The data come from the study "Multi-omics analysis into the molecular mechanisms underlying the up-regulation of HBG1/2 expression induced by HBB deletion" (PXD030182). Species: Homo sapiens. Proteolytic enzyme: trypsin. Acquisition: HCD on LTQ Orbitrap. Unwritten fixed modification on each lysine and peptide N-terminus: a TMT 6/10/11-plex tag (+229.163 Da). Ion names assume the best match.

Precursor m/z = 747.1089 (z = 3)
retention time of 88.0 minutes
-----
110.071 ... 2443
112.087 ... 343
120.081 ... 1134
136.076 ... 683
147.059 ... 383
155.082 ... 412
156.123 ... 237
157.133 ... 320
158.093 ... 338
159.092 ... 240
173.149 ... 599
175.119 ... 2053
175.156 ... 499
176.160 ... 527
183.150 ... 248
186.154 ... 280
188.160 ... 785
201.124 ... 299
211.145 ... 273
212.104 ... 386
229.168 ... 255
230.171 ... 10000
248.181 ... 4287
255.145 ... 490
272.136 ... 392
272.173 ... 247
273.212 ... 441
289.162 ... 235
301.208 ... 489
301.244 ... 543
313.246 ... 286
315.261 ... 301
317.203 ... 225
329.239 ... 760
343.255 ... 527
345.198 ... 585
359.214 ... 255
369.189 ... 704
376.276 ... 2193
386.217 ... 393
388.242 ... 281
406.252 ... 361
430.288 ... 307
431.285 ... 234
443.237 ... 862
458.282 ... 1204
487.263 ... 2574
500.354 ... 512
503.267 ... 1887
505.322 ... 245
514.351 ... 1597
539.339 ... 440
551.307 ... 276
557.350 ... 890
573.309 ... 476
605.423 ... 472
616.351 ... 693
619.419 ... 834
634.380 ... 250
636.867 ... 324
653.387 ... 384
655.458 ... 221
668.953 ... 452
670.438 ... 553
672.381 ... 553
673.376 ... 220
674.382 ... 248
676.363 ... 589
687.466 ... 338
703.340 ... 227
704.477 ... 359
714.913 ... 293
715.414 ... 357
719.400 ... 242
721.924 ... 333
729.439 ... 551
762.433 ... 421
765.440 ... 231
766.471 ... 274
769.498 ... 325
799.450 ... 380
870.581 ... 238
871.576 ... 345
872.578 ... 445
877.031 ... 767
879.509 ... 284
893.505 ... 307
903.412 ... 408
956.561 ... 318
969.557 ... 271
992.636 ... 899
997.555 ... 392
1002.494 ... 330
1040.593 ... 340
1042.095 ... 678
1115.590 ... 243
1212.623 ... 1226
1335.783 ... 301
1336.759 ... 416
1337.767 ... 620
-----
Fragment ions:
112.087,immonium R-NH3
158.093,y1-NH3
175.119,y1
230.171,tag ion
272.136,y2-NH3
289.162,y2
301.244,a1
329.239,b1
369.189,y3-NH3
386.217,y3
430.288,a2
458.282,b2
487.263,y4
514.351,b5(2+)
539.339,b3-H2O
557.350,b3
619.419,b7(2+)
668.953,b8(2+)
670.438,b4
703.340,y6
704.477,b9(2+)
877.031,b12(2+)
903.412,y8
1002.494,y9
1212.623,y11
Top candidate: VEVIKPLVAETDTPNR
Reliability: 99%
Modified residues: only the fixed ones; Calculated mass: 2238.2989 Da; Error: +2.7 ppm; Backbone bonds with an ion: 13 of 15; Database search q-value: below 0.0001; Species: Homo sapiens; Observed mass: 2238.305 Da; Stretches of unproven order: P6-L7, T11-D12